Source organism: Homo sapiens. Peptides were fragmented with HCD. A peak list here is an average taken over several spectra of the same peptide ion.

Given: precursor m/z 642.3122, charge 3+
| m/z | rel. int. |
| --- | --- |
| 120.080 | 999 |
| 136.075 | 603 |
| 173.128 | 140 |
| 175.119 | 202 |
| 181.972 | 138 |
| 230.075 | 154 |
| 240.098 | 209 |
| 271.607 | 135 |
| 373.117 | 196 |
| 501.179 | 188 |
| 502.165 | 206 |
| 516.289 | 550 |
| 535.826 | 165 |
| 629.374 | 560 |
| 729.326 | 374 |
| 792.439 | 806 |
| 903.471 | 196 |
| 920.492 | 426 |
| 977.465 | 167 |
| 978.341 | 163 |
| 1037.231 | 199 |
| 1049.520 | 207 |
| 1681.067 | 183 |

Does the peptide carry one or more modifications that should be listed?
Yes. Modification entry: oxidation on M3.

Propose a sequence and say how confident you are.
QNM(ox)EPLFEQYINNLR, firm

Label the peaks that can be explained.
m/z 120.080: Imm-F
m/z 136.075: Imm-Y
m/z 175.119: y1
m/z 373.117: b3-NH3
m/z 501.179: b4-H2O
m/z 502.165: b4-NH3
m/z 516.289: y4
m/z 629.374: y5
m/z 729.326: b6
m/z 792.439: y6
m/z 903.471: y7-NH3
m/z 920.492: y7

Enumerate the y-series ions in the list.
y1, y4, y5, y6 and y7.

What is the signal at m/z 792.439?
The ion y6 gives the peak at m/z 792.439; it corresponds to the last 6 residues (YINNLR), charge 1+.

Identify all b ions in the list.
b6.